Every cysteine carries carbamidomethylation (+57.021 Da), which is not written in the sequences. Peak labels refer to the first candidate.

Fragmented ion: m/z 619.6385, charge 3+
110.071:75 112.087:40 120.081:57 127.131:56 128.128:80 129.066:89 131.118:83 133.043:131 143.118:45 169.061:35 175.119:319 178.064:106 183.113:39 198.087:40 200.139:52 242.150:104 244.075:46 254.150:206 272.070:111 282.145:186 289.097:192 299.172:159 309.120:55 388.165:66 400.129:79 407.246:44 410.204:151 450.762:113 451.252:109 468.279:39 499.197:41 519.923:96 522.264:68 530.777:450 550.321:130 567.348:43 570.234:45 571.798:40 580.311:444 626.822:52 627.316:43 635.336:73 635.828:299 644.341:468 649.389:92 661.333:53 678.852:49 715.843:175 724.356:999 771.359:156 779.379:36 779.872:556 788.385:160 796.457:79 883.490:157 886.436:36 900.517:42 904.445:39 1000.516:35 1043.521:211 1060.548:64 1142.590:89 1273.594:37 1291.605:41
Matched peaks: 175.119 y1, 468.279 y3, 567.348 y4, 407.246 y6++, 900.517 y7, 450.762 y7++, 1060.548 y8, 530.777 y8++, 580.311 y9++, 644.341 y10++, 724.356 y11++, 788.385 y12++, 169.061 b2, 282.145 b3, 410.204 b4, 570.234 b5, 451.252 y3-NH3, 550.321 y4-NH3, 649.389 y5-NH3, 796.457 y6-NH3, 883.490 y7-NH3, 1043.521 y8-NH3, 522.264 y8-NH3++, 1142.590 y9-NH3, 571.798 y9-NH3++, 635.336 y10-H2O++, 635.828 y10-NH3++, 715.843 y11-NH3++, 779.379 y12-H2O++, 779.872 y12-NH3++, 254.150 a3, 242.150 internal LQ, 289.097 internal QC, 299.172 internal GLQ, 388.165 internal CQV, 110.071 imm(H), 112.087 imm(R-NH3), 120.081 imm(F), 133.043 imm(C(cam))
Top candidate: (pyro)-QGLQCQVCSFVVHRR (0.99)
Formula: C78H125N27O22S2 | Share of listed intensity explained: 81% | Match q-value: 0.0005 | Protein's organism: Mus musculus | Precursor neutral mass: 1855.894 Da | Order not shown by the fragments: Q1-G2, F10-V11, H13-R14

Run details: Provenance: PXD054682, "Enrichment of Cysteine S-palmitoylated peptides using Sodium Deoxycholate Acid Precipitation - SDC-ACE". Organisms in this study: Acyrthosiphon pisum and Mus musculus. Sample conditions: material: tissue membrane protein fraction (pooled TMT mix of six tissues); tmt channels: kidney, heart, brain, liver, brown adipose tissue, white adipose tissue (2 replicates each), tissue mixture; extract: SDC-ACE enriched de-palmitoylated peptides; method: TMTpro labelling, high pH RP fractionation, Orbitrap Exploris 480, HCD; fraction: high pH fraction 03. Proteins were subjected to digestion with trypsin. The data were collected using HCD fragmentation.